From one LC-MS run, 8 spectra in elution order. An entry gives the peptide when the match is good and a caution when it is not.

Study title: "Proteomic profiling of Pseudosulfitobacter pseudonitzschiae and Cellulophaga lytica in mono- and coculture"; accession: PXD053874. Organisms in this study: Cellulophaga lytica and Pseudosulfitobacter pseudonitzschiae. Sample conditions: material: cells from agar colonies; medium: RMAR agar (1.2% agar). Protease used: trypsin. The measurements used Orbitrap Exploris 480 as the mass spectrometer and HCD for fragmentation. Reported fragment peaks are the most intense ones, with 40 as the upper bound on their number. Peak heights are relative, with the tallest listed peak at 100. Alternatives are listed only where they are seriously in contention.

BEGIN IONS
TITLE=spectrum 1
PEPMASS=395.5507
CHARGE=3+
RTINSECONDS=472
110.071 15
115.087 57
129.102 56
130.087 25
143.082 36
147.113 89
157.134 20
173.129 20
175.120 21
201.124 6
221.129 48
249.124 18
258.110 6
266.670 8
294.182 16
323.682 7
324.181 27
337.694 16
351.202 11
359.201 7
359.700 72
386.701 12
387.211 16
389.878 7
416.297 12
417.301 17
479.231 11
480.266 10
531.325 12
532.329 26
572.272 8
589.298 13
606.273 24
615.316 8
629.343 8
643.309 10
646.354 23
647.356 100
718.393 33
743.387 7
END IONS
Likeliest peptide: unidentified

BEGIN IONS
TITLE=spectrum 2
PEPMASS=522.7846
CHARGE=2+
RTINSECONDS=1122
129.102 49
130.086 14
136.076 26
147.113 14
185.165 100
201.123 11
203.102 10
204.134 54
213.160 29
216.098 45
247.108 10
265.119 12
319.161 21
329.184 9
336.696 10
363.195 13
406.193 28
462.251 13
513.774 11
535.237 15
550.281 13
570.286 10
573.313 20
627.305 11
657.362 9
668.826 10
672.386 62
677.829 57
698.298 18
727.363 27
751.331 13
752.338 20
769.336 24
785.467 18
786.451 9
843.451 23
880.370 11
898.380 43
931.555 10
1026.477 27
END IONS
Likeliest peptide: QMLVNAAAAR 50%
Peak annotations:
336.696  y7(2+)
513.774  precursor-18(2+)
573.313  y6
672.386  y7
785.467  y8

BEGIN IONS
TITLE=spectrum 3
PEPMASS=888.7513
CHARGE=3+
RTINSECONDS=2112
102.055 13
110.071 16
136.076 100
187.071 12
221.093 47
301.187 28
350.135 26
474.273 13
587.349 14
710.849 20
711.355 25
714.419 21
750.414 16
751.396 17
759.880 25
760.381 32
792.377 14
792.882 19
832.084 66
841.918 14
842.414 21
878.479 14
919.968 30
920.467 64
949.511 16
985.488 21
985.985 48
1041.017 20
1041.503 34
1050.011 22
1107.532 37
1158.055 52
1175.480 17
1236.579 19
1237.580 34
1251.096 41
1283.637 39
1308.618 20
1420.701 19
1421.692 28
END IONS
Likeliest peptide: no peptide assigned

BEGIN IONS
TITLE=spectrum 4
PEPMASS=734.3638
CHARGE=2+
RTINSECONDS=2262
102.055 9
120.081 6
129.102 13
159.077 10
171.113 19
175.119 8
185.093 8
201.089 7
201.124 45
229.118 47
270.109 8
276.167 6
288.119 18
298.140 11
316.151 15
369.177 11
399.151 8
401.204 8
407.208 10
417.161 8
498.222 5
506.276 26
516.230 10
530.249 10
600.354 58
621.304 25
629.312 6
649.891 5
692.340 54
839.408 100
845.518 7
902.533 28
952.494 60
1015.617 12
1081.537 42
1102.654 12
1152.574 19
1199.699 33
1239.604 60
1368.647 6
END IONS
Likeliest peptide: unidentified

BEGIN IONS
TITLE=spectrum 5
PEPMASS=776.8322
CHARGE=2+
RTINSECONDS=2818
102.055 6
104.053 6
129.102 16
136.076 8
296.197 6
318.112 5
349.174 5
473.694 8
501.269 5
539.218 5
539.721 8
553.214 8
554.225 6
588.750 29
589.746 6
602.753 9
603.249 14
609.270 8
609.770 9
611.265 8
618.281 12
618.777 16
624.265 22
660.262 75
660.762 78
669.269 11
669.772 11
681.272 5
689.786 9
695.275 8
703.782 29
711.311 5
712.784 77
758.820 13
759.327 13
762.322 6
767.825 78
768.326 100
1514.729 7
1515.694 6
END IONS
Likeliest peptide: unknown

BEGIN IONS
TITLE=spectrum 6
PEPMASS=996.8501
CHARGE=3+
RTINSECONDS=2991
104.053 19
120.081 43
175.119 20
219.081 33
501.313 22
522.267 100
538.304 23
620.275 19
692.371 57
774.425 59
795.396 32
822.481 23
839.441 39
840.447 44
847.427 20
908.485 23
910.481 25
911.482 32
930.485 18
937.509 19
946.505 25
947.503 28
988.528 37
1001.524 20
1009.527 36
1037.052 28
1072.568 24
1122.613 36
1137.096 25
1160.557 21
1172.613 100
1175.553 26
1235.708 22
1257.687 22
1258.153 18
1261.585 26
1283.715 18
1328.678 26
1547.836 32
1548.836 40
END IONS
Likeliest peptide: IQASVRDILTTLGMDLTDDSLNDTPKR 60%
Peak annotations:
104.053  immonium M
175.119  y1
501.313  y4
930.485  y8
1160.557  y10
1261.585  y11

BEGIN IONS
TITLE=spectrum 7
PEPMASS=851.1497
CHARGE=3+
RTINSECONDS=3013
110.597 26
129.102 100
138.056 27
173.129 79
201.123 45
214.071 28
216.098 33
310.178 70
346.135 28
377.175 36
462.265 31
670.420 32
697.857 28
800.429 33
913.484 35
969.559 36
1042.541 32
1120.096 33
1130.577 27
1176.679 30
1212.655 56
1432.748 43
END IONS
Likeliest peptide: unassigned

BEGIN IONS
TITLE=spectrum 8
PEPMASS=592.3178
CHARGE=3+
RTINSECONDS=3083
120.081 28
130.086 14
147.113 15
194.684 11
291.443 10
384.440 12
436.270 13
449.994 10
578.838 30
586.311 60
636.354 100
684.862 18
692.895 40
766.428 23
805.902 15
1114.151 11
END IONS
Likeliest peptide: QDFLDAVDRIVGGLEK 90%
Peak annotations:
120.081  immonium F
130.086  y1-17
147.113  y1
436.270  y8(2+)
578.838  y11(2+)
586.311  precursor-18(3+)
636.354  y12(2+)
692.895  y13(2+)
766.428  y14(2+)